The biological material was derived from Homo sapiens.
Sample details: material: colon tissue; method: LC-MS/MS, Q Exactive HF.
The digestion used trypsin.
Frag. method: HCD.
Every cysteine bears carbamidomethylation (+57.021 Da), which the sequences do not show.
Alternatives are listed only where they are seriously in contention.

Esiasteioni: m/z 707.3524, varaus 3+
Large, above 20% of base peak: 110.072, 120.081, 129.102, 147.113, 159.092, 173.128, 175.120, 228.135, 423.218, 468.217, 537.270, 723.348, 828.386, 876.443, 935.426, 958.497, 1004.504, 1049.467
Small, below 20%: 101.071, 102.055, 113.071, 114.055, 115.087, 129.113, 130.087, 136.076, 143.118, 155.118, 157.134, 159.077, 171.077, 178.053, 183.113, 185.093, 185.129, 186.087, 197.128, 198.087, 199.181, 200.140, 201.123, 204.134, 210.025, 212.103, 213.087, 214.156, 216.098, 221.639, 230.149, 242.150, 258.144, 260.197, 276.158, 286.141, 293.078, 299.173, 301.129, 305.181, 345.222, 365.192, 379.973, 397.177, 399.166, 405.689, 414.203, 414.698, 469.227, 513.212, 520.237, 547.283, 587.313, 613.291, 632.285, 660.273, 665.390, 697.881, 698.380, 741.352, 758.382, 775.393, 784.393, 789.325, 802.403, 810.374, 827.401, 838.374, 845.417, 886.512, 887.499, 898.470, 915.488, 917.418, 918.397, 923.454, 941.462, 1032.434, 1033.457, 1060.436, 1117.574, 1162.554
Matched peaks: {"y7": 935.426, "y1-H2O": 129.102, "immonium F": 120.081, "y5": 723.348, "y1": 147.113, "y8": 1049.467, "internal-SI-CO": 173.128, "y4": 537.270, "y7++": 468.217, "internal-IN": 228.135, "b7-NH3": 828.386, "immonium W": 159.092, "b8": 958.497, "y6": 838.374, "internal-NPDW": 513.212, "immonium Q": 101.071, "internal-PD": 213.087, "b7": 845.417, "b7-H2O": 827.401, "b8-NH3": 941.462, "b2": 230.149, "y1-NH3": 130.087, "internal-NP": 212.103, "internal-SI": 201.123, "y9": 1162.554, "y2-H2O": 258.144, "b7-NH3++": 414.698, "internal-IN-CO": 200.140, "b6-NH3": 741.352, "immonium E": 102.055, "y4-NH3": 520.237, "internal-PD-CO": 185.093, "b7-H2O++": 414.203, "y2": 276.158, "internal-SI-H2O": 183.113, "internal-WN": 301.129, "internal-PDW": 399.166, "y7-NH3": 918.397, "internal-QS": 216.098, "b5-NH3": 613.291, "y7-H2O": 917.418, "internal-PDWNFE": 789.325, "immonium R": 129.113, "b6": 758.382, "y8-NH3": 1032.434, "internal-QS-H2O": 198.087}
Possible peptides:
* TKEN(deam)RQSIINPDWNFEK (confidence 0.55)
* TKENRQ(deam)SIINPDWNFEK (confidence 0.30)
* TKENR(cit)QSIINPDWNFEK (confidence 0.15)
Protein: Vesicle-fusing ATPase (NSF, P46459)
Residues: 201-217
Organism: Homo sapiens
Precursor neutral mass: 2119.035 Da